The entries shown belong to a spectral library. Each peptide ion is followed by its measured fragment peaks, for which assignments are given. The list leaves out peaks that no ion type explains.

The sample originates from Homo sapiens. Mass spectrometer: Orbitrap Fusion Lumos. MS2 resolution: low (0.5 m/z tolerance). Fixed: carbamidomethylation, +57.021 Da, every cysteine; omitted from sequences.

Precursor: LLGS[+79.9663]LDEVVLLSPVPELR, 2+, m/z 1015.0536
199.14 318 (a2)
227.16 118 (b2)
284.21 102 (b3)
288.15 140 (y2)
353.25 162 (b4-H3PO4)
466.18 94 (b5-H3PO4)
514.26 297 (y4)
679.42 94 (b6)
710.45 647 (y6)
711.31 118 (y6 13C)
797.48 999 (y7)
809.50 317 (b8-H3PO4)
879.39 119 (a8)
908.64 262 (b9-H3PO4)
910.53 576 (y8)
1021.66 213 (b10-H3PO4)
1023.81 831 (y9)
1122.77 777 (y10)
1221.89 238 (y11)
1465.86 96 (y13)
Certainty: confident

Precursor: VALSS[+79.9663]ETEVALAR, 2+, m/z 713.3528
143.14 355 (a2)
157.16 224 (y1-H2O)
171.12 987 (b2)
175.13 277 (y1)
246.17 255 (y2)
284.25 294 (b3)
341.26 391 (y3-H2O)
359.24 235 (y3)
430.35 644 (y4)
479.31 745 (y9-H3PO4^2)
522.85 351 (y10-H3PO4^2)
529.41 406 (y5)
628.38 221 (y11^2)
658.42 374 (y6)
664.33 454 (prec-H3PO4^2)
759.50 605 (y7)
888.52 257 (y8)
957.61 436 (y9-H3PO4)
1044.62 999 (y10-H3PO4)
1055.59 221 (y9)
1142.58 319 (y10)
Certainty: confident

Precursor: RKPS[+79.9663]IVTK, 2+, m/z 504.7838
147.09 49 (y1)
230.23 23 (y2-H2O)
248.19 72 (y2)
285.21 36 (b2)
451.33 30 (b4-H3PO4)
455.92 999 (prec-H3PO4^2)
460.19 31 (y4)
495.75 38 (prec-H2O^2)
564.41 17 (b5-H3PO4)
663.49 75 (b6-H3PO4)
761.49 20 (b6)
764.56 37 (b7-H3PO4)
Certainty: confident

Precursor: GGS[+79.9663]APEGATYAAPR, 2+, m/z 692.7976
136.05 40 (immonium Y)
175.08 40 (y1)
184.13 135 (b3-H3PO4)
255.12 322 (b4-H3PO4)
272.19 111 (y2)
282.09 32 (b3)
343.21 93 (y3)
352.23 28 (b5-H3PO4)
396.37 40 (y4-H2O)
414.26 96 (y4)
481.31 37 (b6-H3PO4)
516.80 541 (y10^2)
538.34 41 (b7-H3PO4)
552.36 37 (y11^2)
577.45 116 (y5)
586.90 175 (y12-H3PO4^2)
609.39 40 (b8-H3PO4)
643.83 319 (prec-H3PO4^2)
678.43 207 (y6)
749.44 65 (y7)
806.46 297 (y8)
935.54 192 (y9)
1014.65 40 (y10-H2O)
1015.67 28 (y10-H2O 13C)
1032.69 999 (y10)
Certainty: confident